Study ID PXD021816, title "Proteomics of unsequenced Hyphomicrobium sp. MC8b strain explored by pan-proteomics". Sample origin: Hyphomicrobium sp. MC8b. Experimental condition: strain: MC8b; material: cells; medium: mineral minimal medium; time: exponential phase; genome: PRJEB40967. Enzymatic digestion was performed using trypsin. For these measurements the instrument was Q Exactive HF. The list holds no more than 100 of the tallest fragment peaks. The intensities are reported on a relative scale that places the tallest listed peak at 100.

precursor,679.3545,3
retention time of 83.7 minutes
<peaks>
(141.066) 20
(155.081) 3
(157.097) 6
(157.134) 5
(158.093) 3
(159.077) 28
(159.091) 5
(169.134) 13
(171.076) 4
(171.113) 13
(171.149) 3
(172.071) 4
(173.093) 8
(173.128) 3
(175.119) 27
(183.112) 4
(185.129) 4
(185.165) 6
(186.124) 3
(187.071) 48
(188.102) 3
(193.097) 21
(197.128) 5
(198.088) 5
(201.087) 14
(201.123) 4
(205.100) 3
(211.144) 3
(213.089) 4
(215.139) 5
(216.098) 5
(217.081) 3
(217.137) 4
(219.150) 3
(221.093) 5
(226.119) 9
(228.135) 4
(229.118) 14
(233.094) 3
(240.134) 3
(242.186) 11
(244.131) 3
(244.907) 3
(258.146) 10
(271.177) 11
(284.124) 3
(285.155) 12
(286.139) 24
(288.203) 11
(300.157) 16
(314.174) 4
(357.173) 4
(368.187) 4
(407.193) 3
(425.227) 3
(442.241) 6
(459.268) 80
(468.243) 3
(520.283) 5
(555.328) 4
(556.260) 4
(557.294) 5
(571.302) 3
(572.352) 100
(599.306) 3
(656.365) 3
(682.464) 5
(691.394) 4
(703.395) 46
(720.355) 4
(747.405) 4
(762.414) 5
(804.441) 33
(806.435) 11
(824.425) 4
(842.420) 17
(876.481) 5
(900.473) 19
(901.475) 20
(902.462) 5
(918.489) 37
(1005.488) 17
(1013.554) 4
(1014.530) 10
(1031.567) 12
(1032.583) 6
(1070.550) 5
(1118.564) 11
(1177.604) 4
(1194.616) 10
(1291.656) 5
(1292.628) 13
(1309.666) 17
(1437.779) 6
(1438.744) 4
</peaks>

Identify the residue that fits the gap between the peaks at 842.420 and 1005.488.
The two peaks differ by 163.068; this matches tyrosine (Y), residue mass 163.063.

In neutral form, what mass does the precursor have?
Taking the proton mass 1.00728 off the m/z and then multiplying by 3 gives 2035.042 Da.

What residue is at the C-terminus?
R, that is, arginine.

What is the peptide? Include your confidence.
GEVAELKDYINTMIGNLR
Conf.: confident

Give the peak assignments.
158.093 (y1-NH3), 159.077 (a2), 171.113 (internal VA), 172.071 (internal GN), 173.093 (internal AE-CO), 175.119 (y1), 187.071 (b2), 188.102 (internal NT-CO), 198.088 (internal NT-H2O), 201.087 (internal AE), 201.123 (internal EV-CO), 205.100 (internal TM-CO), 216.098 (internal NT), 228.135 (internal IN), 229.118 (internal EV), 233.094 (internal TM), 242.186 (internal LK), 244.131 (internal KD), 258.146 (a3), 271.177 (y2-NH3), 285.155 (internal IGN), 286.139 (b3), 288.203 (y2), 300.157 (internal EVA), 314.174 (internal AEL), 357.173 (b4), 407.193 (internal KDY), 442.241 (y4-NH3), 459.268 (y4), 555.328 (y5-NH3), 572.352 (y5), 599.306 (b6), 703.395 (y6), 804.441 (y7), 824.425 (b8-H2O), 842.420 (b8), 900.473 (y8-H2O), 901.475 (y8-H2O+i), 918.489 (y8), 1005.488 (b9), 1013.554 (y9-H2O), 1014.530 (y9-NH3), 1031.567 (y9), 1118.564 (b10), 1177.604 (y10-NH3), 1194.616 (y10), 1291.656 (y11-H2O), 1292.628 (y11-NH3), 1309.666 (y11), 1437.779 (y12)

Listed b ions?
b2, b3, b4, b6, b8, b9 and b10.

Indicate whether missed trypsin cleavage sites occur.
missed=1; after K7.